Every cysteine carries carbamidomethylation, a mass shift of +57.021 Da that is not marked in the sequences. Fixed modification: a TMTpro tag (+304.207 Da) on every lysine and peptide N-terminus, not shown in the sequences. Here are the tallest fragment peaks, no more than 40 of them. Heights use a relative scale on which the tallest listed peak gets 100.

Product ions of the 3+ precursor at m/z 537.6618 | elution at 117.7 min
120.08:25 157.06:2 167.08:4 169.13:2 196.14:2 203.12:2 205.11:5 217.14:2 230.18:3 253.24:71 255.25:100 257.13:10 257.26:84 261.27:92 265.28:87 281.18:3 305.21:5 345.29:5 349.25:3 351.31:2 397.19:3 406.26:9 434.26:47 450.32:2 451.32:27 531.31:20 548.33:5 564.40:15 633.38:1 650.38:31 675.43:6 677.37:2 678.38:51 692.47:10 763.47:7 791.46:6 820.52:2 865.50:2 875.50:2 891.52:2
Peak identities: {"451.32": "y1 +K", "564.40": "y2 +L", "692.47": "y3 +Q", "820.52": "y4 +Q", "434.26": "b1 +E", "531.31": "b2 +P", "678.38": "b3 +F", "791.46": "b4 +L", "675.43": "y3-NH3", "406.26": "a1", "650.38": "a3", "763.47": "a4", "120.08": "F immonium", "305.21": "cleaved tag"}
Candidates, best first:
- EPFLQQLK (confidence 99%)
Mods: only the fixed ones
Error: -3.3 ppm
Share of listed intensity explained: 34%
Cleavages seen: 7 of 7
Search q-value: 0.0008
Protein: Eukaryotic translation initiation factor 3 subunit L (EIF3L, G3I505)
Residues: 440-447
Precursor neutral mass: 1609.964 Da

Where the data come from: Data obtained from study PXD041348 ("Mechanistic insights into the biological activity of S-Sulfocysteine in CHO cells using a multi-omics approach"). The biological source of the sample is Cricetulus griseus. Digestion protease: trypsin. Mass spectrometer: timsTOF Pro.